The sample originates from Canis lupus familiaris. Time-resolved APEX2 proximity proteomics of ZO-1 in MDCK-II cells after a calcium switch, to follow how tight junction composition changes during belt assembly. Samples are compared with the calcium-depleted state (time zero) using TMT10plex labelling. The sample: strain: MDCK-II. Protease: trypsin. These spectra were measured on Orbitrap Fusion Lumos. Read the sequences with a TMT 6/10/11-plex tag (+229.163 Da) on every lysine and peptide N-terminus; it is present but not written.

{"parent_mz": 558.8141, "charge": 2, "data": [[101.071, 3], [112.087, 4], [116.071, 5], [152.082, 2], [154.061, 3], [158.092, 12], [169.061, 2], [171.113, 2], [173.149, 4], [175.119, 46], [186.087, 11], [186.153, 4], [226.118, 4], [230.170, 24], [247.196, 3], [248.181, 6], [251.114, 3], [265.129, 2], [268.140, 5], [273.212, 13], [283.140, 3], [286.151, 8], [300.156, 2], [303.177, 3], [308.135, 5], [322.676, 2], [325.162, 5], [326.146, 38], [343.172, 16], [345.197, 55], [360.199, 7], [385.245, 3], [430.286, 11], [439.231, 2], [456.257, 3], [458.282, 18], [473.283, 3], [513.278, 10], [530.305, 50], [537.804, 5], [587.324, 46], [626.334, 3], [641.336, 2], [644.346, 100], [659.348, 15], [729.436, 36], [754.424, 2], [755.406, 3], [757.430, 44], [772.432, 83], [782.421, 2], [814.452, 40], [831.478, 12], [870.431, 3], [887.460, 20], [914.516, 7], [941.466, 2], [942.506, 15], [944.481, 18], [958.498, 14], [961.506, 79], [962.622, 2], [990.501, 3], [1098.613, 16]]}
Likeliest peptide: DLEGLGQR
Confidence: almost certain
Next best: none
From protein: Myosin-9 (MYH9, Q258K2); Organism: Canis lupus; Neutral mass: 1115.614 Da; Order not shown by the fragments: none
Identified fragments: 175.12 y1 +R | 303.18 y2 +Q | 360.20 y3 +G | 473.28 y4 +L | 530.31 y5 +G | 659.35 y6 +E | 772.43 y7 +L | 345.20 b1 +D | 458.28 b2 +L | 587.32 b3 +E | 644.35 b4 +G | 757.43 b5 +L | 814.45 b6 +G | 942.51 b7 +Q | 158.09 y1-17 | 286.15 y2-17 | 343.17 y3-17 | 456.26 y4-17 | 513.28 y5-17 | 641.34 y6-18 | 754.42 y7-18 | 755.41 y7-17 | 626.33 b4-18 | 430.29 a2 | 729.44 a5 | 914.52 a7 | 171.11 int. GL | 186.09 int. GQ | 300.16 int. LEG | 101.07 Imm-Q | 112.09 Imm-R-17 | 230.17 whole tag